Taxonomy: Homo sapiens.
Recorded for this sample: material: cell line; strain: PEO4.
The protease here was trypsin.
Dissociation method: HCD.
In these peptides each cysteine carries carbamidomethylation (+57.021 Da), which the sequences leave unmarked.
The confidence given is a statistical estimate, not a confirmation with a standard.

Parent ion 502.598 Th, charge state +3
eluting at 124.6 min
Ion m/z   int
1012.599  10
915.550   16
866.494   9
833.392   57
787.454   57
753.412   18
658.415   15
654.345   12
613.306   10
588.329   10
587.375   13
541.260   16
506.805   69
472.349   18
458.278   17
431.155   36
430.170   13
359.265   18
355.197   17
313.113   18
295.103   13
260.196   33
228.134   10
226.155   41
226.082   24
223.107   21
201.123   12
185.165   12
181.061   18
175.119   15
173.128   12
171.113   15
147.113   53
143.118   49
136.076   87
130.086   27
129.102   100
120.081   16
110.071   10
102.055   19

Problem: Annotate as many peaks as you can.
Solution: y1 147.113; y2 260.196; y3 359.265; y4 472.349; y5 587.375; y6 658.415; y7 787.454; y8 915.550; y8^2+ 458.278; y9 1012.599; y9^2+ 506.805; y1-H2O 129.102; y1-NH3 130.086; b2-H2O 226.082; b3-H2O 313.113; a1 102.055; internal-PK 226.155; internal-PKE 355.197; internal-PKEAD 541.260; internal-PKEADI 654.345; imm(Y) 136.076

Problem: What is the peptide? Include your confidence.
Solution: ENSYPKEADIVIK - 99%

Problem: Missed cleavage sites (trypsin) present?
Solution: Yes: after K6 (1 in all).

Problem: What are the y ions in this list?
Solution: y1, y2, y3, y4, y5, y6, y7, y8 and y9.

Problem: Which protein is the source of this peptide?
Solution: RNA polymerase II-associated protein 3 (RPAP3, Q9H6T3), residues 252 to 264.

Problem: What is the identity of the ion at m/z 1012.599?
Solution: Assignment for m/z 1012.599: y9, i.e. the last 9 residues (PKEADIVIK), charge 1+.